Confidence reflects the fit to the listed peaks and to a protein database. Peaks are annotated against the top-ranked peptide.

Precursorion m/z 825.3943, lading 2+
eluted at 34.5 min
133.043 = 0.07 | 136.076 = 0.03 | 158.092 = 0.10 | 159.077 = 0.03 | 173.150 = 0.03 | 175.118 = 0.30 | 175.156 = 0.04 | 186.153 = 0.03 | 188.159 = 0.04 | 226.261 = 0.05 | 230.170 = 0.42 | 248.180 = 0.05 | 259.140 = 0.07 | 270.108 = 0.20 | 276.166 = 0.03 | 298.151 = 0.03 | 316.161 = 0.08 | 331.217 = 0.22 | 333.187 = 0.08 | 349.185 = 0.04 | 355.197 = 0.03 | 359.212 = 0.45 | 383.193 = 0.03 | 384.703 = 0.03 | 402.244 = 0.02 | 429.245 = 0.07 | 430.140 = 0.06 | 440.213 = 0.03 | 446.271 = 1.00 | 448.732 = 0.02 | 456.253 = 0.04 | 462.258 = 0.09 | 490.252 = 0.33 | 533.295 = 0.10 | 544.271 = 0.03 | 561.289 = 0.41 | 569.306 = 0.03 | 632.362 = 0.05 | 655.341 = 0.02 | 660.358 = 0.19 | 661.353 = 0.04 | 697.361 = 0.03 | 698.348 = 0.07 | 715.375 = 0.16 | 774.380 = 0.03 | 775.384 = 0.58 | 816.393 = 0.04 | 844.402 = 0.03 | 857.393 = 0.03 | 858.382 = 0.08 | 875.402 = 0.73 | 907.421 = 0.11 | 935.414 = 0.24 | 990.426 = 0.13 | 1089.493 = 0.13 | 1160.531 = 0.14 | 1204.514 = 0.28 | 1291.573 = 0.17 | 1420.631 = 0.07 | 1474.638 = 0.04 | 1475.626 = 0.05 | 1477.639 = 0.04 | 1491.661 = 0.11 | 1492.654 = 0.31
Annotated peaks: C(cam) immonium 133.04, y(1)-NH3 158.09, internal-GT 159.08, y(1) 175.12, intact tag 230.17, y(2)-NH3 259.14, internal-PGD 270.11, y(2) 276.17, y(3)-NH3 316.16, a(1) 331.22, y(3) 333.19, y(7)-H2O 2+ 349.19, b(1) 359.21, internal-PGDL 383.19, y(4)-NH3 429.25, internal-DC(+57.02)PG 430.14, internal-PGDLG 440.21, y(4) 446.27, a(2) 462.26, b(2) 490.25, a(3) 533.30, y(5)-NH3 544.27, b(3) 561.29, a(4) 632.36, b(4) 660.36, y(7)-H2O 697.36, y(7)-NH3 698.35, y(7) 715.38, b(5) 775.38, precursor-H2O 2+ 816.39, y(8)-H2O 857.39, y(8)-NH3 858.38, y(8) 875.40, a(6) 907.42, b(6) 935.41, y(9) 990.43, b(8) 1089.49, y(11) 1160.53, b(9) 1204.51, y(12) 1291.57
Proposed sequence: (+229.16)-EMAVDC(+57.02)PGDLGTR
Assignment confidence: confident
Modifications: a TMT 6/10/11-plex tag on the N-terminus and carbamidomethylation on C6
Theoretical neutral mass: 1648.7752 Da
Bond coverage: 11 of 12
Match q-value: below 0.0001
From protein: Protein PALS1 (PALS1, Q8N3R9)
Taxon: Homo sapiens
Measured neutral mass: 1648.774 Da
Residues the ladder does not order: P7-G8

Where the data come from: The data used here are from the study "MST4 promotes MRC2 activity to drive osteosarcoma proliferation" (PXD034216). The sample was sourced from Homo sapiens. The proteins were cleaved with trypsin. The mass spectrometer used was Orbitrap Fusion, with HCD as the fragmentation method.